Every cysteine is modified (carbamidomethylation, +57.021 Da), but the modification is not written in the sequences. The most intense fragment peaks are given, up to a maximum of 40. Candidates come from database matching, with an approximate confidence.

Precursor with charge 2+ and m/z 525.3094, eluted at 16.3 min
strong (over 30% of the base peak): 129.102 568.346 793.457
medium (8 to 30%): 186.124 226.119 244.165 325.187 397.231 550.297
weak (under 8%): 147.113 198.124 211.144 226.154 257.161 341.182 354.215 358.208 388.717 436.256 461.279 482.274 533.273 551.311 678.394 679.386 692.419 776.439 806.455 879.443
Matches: {"AGKPQPLNPK": 0.99}
Calculated monoisotopic mass: 1048.6029 Da
Precursor mass error: +1.3 ppm
Share of listed intensity explained: 96%
Protein match: Beta-crystallin B2 (CRYBB2, P02522)
Residues: 9-18
Measured neutral mass: 1048.604 Da
Residues whose order the peaks leave open: A1-G2, P6-L7
Annotation: 129.102 [y1-H2O] | 147.113 [y1] | 186.124 [int. GK] | 198.124 [int. PQ-CO] | 211.144 [int. PL] | 226.119 [int. PQ] | 226.154 [y2-H2O] | 244.165 [y2] | 257.161 [b3] | 325.187 [int. PLN] | 341.182 [y3-NH3] | 354.215 [b4] | 358.208 [y3] | 388.717 [y7-NH3++] | 397.231 [y7++] | 436.256 [int. PQPL] | 461.279 [y8++] | 482.274 [b5] | 550.297 [int. PQPLN] | 568.346 [y5] | 776.439 [y7-NH3] | 793.457 [y7] | 806.455 [b8]

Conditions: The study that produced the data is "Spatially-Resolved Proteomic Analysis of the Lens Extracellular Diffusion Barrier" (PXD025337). Sample organism: Bos taurus. Recorded for this sample: material: lens cortex (laser capture microdissected). The sample was digested using trypsin. These are HCD spectra acquired on Q Exactive Plus.